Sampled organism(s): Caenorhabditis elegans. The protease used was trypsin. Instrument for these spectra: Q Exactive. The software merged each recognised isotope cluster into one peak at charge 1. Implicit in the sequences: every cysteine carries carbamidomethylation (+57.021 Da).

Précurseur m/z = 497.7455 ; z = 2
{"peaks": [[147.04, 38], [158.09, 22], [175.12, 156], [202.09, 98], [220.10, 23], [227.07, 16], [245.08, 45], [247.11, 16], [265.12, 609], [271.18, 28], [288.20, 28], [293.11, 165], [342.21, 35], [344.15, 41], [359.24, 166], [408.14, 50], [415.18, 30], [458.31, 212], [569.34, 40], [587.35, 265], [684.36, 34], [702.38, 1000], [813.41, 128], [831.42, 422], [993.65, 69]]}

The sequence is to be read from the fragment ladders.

The neutral mass calculated from the precursor m/z 497.7455 and charge 2+ is 993.476 Da.

The y ladder begins at 19.018 (water plus a proton) and is read from the C-terminus:
y1 175.12: +156.10 = R
y2 288.20: +113.08 = L/I
y3 359.24: +71.04 = A
y4 458.31: +99.07 = V
y5 587.35: +129.04 = E
y6 702.38: +115.03 = tentatively D
y7 831.42: +129.04 = E
Between the last y ion and the whole peptide (MH+): 163.06 = Y

b series read N-terminus first; origin at a proton (1.007):
b2 293.11: +292.10 = a gap that fits E + Y (order open)
b3 408.14: +115.03 = tentatively D

What the steps support is YE<gap 115.03>EVALR; they leave the rest open. Mass does not tell L from I, so L stands for either.

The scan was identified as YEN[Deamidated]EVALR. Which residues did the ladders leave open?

The gap of 115.03 is N[Deamidated], calculated 115.027.
Peptide mass: 993.477 Da (calculated).

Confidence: very strong
Explained peaks:
m/z 702.38: y6
m/z 265.12: a2
m/z 831.42: y7
m/z 587.35: y5
m/z 458.31: y4
m/z 359.24: y3
m/z 293.11: b2
m/z 175.12: y1
m/z 813.41: y7-H2O
m/z 408.14: b3
m/z 245.08: int(EN[Deamidated])
m/z 344.15: int(N[Deamidated]EV)
m/z 569.34: y5-H2O
m/z 342.21: y3-NH3
m/z 684.36: y6-H2O
m/z 415.18: int(N[Deamidated]EVA)
m/z 271.18: y2-NH3
m/z 288.20: y2
m/z 158.09: y1-NH3
m/z 227.07: int(EN[Deamidated]-H2O)